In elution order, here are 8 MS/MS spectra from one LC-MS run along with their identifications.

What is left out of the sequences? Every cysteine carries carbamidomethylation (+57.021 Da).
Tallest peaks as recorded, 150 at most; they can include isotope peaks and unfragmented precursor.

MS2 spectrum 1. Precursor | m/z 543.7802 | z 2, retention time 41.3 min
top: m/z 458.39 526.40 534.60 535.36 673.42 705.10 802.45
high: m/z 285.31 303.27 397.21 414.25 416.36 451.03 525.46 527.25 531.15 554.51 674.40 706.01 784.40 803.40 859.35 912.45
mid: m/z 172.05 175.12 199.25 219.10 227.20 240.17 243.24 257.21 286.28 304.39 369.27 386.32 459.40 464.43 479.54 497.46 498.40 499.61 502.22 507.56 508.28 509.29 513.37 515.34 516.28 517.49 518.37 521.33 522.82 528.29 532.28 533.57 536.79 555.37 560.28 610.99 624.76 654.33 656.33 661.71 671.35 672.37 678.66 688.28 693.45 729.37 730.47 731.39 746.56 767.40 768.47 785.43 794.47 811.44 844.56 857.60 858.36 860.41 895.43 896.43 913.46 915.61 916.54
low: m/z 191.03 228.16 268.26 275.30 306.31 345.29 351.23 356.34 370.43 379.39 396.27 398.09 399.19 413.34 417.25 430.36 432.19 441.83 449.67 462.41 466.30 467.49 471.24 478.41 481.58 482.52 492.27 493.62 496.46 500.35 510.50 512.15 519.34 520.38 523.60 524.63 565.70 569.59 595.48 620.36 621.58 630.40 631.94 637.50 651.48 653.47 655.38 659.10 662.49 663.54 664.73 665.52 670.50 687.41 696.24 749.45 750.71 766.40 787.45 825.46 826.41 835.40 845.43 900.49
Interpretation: GNLEEQIQR
Confidence: near certain
Calculated monoisotopic mass: 1085.5465 Da; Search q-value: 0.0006; Residues the ladder does not order: G1-N2, E5-Q6
Fragment assignments: 172.05 b2+, 175.12 y1+, 257.21 a3+, 268.26 b3-NH3+, 285.31 b3+ or y2-H2O+, 303.27 y2+, 396.27 b4-H2O+, 397.21 b4-NH3+, 398.09 b4-NH3+ 13C, 414.25 b4+, 416.36 y3+, 417.25 y3+ 13C, 458.39 y7++, 534.60 prec-H2O++, 654.33 b6-NH3+, 671.35 b6+, 672.37 b6+ 13C, 673.42 y5+, 674.40 y5+ 13C, 766.40 b7-H2O+, 767.40 b7-NH3+, 768.47 b7-NH3+ 13C, 784.40 b7+, 802.45 y6+, 803.40 y6+ 13C, 895.43 b8-NH3+, 896.43 b8-NH3+ 13C, 912.45 b8+, 913.46 b8+ 13C, 915.61 y7+, 916.54 y7+ 13C

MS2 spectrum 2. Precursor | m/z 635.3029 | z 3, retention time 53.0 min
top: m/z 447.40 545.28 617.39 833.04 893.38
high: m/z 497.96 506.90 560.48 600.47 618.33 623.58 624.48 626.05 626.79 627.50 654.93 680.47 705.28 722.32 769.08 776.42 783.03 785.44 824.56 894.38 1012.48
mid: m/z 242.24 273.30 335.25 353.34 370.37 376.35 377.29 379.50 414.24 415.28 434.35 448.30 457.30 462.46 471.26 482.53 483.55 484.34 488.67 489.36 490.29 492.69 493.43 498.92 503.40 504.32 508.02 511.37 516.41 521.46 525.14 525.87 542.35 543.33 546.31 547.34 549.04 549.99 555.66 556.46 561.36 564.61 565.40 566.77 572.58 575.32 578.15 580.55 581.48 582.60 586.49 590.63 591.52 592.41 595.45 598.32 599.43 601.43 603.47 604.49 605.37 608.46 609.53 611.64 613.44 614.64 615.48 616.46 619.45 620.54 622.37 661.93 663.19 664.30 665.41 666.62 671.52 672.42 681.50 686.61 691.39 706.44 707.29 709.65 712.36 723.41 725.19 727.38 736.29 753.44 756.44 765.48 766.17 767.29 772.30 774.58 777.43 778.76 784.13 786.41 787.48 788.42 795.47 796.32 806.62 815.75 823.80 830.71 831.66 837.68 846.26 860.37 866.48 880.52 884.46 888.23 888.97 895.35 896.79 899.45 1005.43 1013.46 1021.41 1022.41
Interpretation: VLKSDELNNDACPICR
Confidence: near certain
Calculated monoisotopic mass: 1902.8928 Da; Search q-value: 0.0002; Residues the ladder does not order: V1-L7, N9-D10, P13-R16
Fragment assignments: 353.34 y5++, 545.28 y4+, 546.31 y4+ 13C, 560.48 y9++, 600.47 b11++, 680.47 b12++, 705.28 y5+, 706.44 y5+ 13C, 776.42 y6+, 777.43 y6+ 13C, 785.44 b7+ or b14++, 899.45 b8+, 1005.43 y8+

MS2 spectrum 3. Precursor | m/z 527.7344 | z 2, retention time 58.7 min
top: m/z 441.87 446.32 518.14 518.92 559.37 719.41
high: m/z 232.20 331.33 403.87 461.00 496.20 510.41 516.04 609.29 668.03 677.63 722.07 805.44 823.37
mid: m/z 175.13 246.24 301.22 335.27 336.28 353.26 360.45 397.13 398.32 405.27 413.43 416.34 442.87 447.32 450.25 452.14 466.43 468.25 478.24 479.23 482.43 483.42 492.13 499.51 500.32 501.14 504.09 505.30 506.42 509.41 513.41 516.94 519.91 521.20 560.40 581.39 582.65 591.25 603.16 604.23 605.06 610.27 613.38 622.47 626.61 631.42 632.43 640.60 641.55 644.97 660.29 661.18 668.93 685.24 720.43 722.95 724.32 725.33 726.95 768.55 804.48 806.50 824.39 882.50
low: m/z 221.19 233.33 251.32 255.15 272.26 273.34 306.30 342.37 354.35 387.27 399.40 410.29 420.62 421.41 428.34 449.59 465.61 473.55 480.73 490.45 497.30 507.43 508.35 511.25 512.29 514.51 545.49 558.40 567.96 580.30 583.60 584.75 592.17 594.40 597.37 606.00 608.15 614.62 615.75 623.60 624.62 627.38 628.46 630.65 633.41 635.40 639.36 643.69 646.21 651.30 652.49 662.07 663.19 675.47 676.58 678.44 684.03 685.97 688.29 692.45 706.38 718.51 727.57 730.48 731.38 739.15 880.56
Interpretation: GDYCIDVGR
Confidence: near certain
Calculated monoisotopic mass: 1053.4549 Da; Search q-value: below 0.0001; Residues the ladder does not order: G1-D2
Fragment assignments: 175.13 y1+, 232.20 y2+, 331.33 y3+, 336.28 b3+, 441.87 y7++, 446.32 y4+, 447.32 y4+ 13C, 496.20 b4+, 497.30 b4+ 13C, 518.92 prec-H2O++, 559.37 y5+, 560.40 y5+ 13C, 591.25 b5-H2O+, 592.17 b5-H2O+ 13C, 609.29 b5+, 610.27 b5+ 13C, 719.41 y6+, 720.43 y6+ 13C, 724.32 b6+, 725.33 b6+ 13C, 805.44 b7-H2O+, 823.37 b7+, 824.39 b7+ 13C, 882.50 y7+

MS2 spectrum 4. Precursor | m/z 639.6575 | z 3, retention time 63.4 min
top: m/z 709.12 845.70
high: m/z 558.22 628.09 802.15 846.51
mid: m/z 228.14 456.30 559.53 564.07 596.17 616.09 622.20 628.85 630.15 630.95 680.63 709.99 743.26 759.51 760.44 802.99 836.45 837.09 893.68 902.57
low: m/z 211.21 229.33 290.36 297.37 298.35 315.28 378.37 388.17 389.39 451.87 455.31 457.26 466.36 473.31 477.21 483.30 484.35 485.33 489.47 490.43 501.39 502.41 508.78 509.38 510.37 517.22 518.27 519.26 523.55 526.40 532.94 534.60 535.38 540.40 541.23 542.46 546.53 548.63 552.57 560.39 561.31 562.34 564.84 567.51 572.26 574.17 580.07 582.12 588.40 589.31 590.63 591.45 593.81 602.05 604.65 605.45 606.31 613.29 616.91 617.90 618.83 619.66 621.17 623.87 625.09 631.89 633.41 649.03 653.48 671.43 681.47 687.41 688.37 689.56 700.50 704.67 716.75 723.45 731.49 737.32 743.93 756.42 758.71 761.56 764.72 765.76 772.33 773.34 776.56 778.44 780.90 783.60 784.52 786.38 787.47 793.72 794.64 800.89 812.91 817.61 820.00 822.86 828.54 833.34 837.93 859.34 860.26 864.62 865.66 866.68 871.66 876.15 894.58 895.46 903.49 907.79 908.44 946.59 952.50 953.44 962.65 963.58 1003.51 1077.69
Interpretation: LNSWGEINTQNRDTIR
Confidence: near certain
Calculated monoisotopic mass: 1915.9500 Da; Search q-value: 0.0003; Residues the ladder does not order: L1-N2, T9-R16
Fragment assignments: 228.14 b2+, 315.28 b3+, 502.41 y8++, 558.22 b5+, 559.53 y9++, 616.09 y10++, 680.63 y11++, 709.12 y12++, 802.15 y13++, 845.70 y14++

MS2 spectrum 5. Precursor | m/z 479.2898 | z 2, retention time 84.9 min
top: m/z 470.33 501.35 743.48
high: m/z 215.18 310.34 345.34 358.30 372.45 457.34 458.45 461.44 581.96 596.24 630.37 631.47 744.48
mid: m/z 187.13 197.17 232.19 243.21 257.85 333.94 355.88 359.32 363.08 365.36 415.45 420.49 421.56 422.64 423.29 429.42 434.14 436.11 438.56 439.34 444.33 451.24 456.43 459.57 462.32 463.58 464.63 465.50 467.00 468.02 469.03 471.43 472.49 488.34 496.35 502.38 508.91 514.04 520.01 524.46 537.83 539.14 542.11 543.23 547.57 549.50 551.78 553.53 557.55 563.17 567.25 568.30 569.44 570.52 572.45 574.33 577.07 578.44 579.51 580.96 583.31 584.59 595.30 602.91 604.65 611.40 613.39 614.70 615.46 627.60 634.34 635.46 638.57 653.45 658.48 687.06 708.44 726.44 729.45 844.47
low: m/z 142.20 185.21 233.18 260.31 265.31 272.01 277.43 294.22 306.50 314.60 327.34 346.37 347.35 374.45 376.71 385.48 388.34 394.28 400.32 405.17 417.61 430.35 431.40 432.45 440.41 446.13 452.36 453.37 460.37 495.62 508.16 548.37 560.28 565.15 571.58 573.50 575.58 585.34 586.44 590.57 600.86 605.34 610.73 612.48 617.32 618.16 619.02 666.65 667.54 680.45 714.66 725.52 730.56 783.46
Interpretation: LTIEGVIGR
Confidence: near certain
Calculated monoisotopic mass: 956.5655 Da; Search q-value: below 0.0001; Residues the ladder does not order: L1-T2
Fragment assignments: 187.13 a2+, 197.17 b2-H2O+, 215.18 b2+, 232.19 y2+, 310.34 b3-H2O+, 345.34 y3+, 372.45 y7++, 444.33 y4+, 457.34 b4+, 470.33 prec-H2O++, 496.35 b5-H2O+, 501.35 y5+, 502.38 y5+ 13C, 595.30 b6-H2O+, 613.39 b6+, 630.37 y6+, 631.47 y6+ 13C, 708.44 b7-H2O+, 743.48 y7+, 744.48 y7+ 13C, 783.46 b8+

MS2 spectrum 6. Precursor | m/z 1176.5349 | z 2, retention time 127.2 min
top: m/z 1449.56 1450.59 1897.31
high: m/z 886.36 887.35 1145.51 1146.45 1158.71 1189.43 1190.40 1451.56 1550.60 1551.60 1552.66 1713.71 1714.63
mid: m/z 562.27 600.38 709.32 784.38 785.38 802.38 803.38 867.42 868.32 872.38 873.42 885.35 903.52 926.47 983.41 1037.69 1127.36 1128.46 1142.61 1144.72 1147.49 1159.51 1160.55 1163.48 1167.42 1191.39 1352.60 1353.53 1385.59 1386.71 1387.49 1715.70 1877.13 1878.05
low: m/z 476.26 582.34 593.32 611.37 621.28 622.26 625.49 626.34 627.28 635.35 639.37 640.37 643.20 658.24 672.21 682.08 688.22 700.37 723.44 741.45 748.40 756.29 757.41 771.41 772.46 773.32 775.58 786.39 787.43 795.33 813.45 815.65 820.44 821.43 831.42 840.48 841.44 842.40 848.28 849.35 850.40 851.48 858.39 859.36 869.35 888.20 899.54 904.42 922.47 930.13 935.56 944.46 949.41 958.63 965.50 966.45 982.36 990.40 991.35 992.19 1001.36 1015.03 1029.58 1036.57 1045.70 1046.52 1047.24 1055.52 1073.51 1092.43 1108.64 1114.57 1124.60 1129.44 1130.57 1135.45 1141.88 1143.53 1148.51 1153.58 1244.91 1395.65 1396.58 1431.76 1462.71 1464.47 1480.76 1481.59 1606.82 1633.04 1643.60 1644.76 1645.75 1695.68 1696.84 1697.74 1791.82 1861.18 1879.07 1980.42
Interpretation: FLNTYYTPYPGYYFSGDGAR
Confidence: near certain
Calculated monoisotopic mass: 2351.0535 Da; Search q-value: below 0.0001; Residues the ladder does not order: F1-Y5, G11-Y12, S15-R20
Fragment assignments: 562.27 y6+, 621.28 b5-H2O+, 639.37 b5+, 709.32 y7+, 784.38 b6-H2O+, 785.38 b6-NH3+, 786.39 b6-NH3+ 13C, 802.38 b6+, 872.38 y8+, 873.42 y8+ 13C, 885.35 b7-H2O+, 886.36 b7-NH3+, 887.35 b7-NH3+ 13C, 903.52 b7+, 904.42 b7+ 13C, 982.36 b8-H2O+, 983.41 b8-NH3+, 1092.43 y10+, 1145.51 b9-H2O+, 1146.45 b9-NH3+, 1147.49 b9-NH3+ 13C, 1163.48 b9+, 1189.43 y11+, 1190.40 y11+ 13C, 1352.60 y12+, 1353.53 y12+ 13C, 1449.56 y13+, 1450.59 y13+ 13C, 1462.71 b12-H2O+, 1480.76 b12+, 1481.59 b12+ 13C, 1550.60 y14+, 1551.60 y14+ 13C, 1643.60 b13+, 1695.68 y15-H2O+, 1696.84 y15-H2O+ 13C, 1713.71 y15+, 1714.63 y15+ 13C

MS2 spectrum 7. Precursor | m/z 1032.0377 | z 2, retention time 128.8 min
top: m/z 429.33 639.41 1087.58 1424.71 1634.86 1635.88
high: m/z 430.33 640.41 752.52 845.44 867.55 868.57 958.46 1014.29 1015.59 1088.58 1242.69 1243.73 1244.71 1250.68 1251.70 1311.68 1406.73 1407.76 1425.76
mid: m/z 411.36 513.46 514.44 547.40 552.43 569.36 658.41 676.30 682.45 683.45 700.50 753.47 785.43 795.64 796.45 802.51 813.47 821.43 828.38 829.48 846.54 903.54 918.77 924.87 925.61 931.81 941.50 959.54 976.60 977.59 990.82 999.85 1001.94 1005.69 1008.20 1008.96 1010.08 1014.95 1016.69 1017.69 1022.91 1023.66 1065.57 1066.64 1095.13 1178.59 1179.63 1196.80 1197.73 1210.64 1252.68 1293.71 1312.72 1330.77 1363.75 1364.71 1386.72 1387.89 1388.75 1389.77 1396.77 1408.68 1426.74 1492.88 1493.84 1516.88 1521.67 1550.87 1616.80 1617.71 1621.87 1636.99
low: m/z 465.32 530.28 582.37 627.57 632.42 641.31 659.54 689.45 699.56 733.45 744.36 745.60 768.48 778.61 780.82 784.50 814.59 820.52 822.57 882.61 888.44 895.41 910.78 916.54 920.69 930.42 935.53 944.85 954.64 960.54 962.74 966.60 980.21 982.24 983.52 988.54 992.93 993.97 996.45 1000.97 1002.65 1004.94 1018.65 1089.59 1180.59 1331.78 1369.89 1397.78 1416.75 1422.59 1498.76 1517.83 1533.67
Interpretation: ITINEELYGYDIPIPGGAK
Confidence: near certain
Calculated monoisotopic mass: 2062.0623 Da; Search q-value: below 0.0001; Residues the ladder does not order: I1-N4, G9-Y10, P13-I14, P15-K19
Fragment assignments: 429.33 y5+, 430.33 y5+ 13C, 639.41 y7+, 640.41 y7+ 13C, 682.45 b6-H2O+ or y13++, 752.52 y8+, 753.47 y8+ 13C, 785.43 a7+, 813.47 b7+, 867.55 y9+, 958.46 b8-H2O+, 976.60 b8+, 977.59 b8+ 13C, 1015.59 b9-H2O+, 1016.69 b9-H2O+ 13C, 1087.58 y11+, 1088.58 y11+ 13C, 1178.59 b10-H2O+, 1250.68 y12+, 1251.70 y12+ 13C, 1293.71 b11-H2O+, 1311.68 b11+, 1312.72 b11+ 13C, 1363.75 y13+, 1364.71 y13+ 13C, 1406.73 b12-H2O+, 1407.76 b12-H2O+ 13C, 1424.71 b12+, 1425.76 b12+ 13C, 1492.88 y14+, 1493.84 y14+ 13C, 1616.80 b14-H2O+, 1621.87 y15+, 1634.86 b14+, 1635.88 b14+ 13C

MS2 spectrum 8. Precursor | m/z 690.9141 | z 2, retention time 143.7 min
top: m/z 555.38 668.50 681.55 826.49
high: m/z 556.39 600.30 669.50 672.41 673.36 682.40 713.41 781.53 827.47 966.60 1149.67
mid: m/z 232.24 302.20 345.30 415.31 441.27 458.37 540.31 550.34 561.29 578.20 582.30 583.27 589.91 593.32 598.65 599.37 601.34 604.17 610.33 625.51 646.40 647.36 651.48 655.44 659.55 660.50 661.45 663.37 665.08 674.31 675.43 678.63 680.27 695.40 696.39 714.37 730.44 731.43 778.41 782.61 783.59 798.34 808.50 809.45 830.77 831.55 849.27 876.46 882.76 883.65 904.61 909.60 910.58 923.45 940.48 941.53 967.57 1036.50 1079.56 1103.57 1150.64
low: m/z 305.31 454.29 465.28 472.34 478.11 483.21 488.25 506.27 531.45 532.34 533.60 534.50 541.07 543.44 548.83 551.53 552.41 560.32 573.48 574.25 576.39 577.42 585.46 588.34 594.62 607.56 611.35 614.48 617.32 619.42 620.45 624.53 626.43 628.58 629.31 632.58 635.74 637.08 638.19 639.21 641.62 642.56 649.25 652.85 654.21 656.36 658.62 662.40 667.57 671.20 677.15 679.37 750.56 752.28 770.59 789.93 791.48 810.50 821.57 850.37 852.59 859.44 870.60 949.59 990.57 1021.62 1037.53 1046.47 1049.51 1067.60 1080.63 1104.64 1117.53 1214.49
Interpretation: SDVLGQILPIIGR
Confidence: near certain
Calculated monoisotopic mass: 1379.8136 Da; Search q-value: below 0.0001; Residues the ladder does not order: S1-D2, G12-R13
Fragment assignments: 232.24 y2+, 302.20 b3+, 345.30 y3+, 415.31 b4+, 441.27 y4-NH3+, 454.29 b5-H2O+, 458.37 y4+, 472.34 b5+, 555.38 y5+, 556.39 y5+ 13C, 582.30 b6-H2O+, 589.91 y11++, 600.30 b6+, 601.34 b6+ 13C, 651.48 y6-NH3+, 668.50 y6+, 669.50 y6+ 13C, 681.55 prec-H2O++, 695.40 b7-H2O+, 696.39 b7-NH3+, 713.41 b7+, 714.37 b7+ 13C, 781.53 y7+, 782.61 y7+ 13C, 808.50 b8-H2O+, 809.45 b8-NH3+, 810.50 b8-NH3+ 13C, 826.49 b8+, 827.47 b8+ 13C, 909.60 y8+, 910.58 y8+ 13C, 923.45 b9+, 949.59 y9-NH3+, 966.60 y9+, 967.57 y9+ 13C, 1036.50 b10+, 1037.53 b10+ 13C, 1149.67 b11+, 1150.64 b11+ 13C

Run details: Organism(s): Magallana gigas. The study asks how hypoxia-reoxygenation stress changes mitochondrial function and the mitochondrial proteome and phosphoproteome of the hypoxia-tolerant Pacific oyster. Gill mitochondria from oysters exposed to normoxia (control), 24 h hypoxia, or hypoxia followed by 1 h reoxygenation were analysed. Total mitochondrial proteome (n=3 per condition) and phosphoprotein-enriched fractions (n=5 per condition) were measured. Sample details: material: gill mitochondria; extract: phosphoprotein-enriched mitochondrial proteins. Proteins were cut into peptides with trypsin. Spectra were acquired by CID fragmentation. Expect fragment mass errors of up to 0.5 m/z.